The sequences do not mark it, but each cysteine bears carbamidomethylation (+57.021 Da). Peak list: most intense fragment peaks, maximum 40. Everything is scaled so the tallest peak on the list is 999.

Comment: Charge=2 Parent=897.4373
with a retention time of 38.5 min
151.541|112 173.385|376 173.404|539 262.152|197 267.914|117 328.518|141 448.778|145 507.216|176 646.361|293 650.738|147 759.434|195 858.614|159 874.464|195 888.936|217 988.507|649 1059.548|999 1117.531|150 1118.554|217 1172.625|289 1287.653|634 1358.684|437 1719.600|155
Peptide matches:
1. ASYNADLANDLGN(+0.98)LVSR: 0.95
PTMs: deamidation on N13
Chemical formula: C75H120N22O29
Precursor error: +0.5 ppm
Intensity explained: 65%
From protein: Methionine--tRNA ligase (metG, A0A0D8FYT4)
Taxon: Ferrimicrobium acidiphilum
Measured neutral mass: 1792.860 Da
Ion assignments: 1059.548 y10+ | 988.507 y9+ | 1287.653 y12+ | 1358.684 y13+ | 646.361 y6+ | 1172.625 y11+ | 888.936 precursor-NH3++ | 262.152 y2+ | 874.464 y8+ | 759.434 y7+ | 507.216 b5+

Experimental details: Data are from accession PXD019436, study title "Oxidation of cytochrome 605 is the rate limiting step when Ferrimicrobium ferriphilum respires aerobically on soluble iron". Source species: Ferrimicrobium acidiphilum DSM 19497. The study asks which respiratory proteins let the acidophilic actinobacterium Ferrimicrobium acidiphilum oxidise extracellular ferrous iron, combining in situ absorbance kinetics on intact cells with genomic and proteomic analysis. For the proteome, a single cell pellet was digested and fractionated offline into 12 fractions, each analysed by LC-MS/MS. The sample: run type: fraction series; strain: DSM 19497; material: cells; fraction: basic reverse phase fraction 08. Protease used: trypsin. Fragmentation by HCD; spectra measured on Orbitrap Fusion.